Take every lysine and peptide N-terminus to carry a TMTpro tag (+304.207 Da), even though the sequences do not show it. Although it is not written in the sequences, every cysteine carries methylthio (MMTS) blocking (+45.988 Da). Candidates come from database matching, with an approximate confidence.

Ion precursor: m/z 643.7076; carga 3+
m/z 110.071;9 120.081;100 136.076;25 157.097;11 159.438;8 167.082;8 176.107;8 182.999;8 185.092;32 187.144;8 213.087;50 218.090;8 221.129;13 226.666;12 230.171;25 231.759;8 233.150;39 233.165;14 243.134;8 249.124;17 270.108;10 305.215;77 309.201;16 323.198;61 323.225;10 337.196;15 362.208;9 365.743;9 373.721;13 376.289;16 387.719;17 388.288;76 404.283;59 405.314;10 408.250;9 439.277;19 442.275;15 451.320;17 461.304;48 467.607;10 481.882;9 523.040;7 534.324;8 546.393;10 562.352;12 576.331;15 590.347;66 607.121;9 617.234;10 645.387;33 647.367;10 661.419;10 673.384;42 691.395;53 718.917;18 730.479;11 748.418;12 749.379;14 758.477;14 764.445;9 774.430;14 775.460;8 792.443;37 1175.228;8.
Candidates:
1. VGETTPDKLFTL (high)
Modified residues: only the fixed ones
Elemental formula: C76[13C]14H147N15[15N]4O26
Calculated monoisotopic mass: 1928.1116 Da
Precursor error: -5.5 ppm
Explained intensity: 49%
Observed mass: 1928.101 Da
Identified fragments:
m/z 120.08: imm(F)
m/z 233.15: y2
m/z 305.22: tag ion
m/z 362.21: y3-H2O
m/z 376.29: a1
m/z 404.28: b1
m/z 461.30: b2
m/z 562.35: a3
m/z 590.35: b3
m/z 645.39: int. PDK
m/z 661.42: int. DKL
m/z 673.38: b4-H2O
m/z 691.40: b4
m/z 718.92: b8^2
m/z 758.48: int. PDKL
m/z 764.45: a5
m/z 774.43: b5-H2O
m/z 775.46: b9^2
m/z 792.44: b5

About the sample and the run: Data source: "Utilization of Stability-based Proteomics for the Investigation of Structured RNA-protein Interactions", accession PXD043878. The specimen is from Homo sapiens. Sample conditions: strain: LNCaP; material: nuclear lysate. The digestion used trypsin. Recorded with HCD fragmentation (instrument: Orbitrap Exploris 480).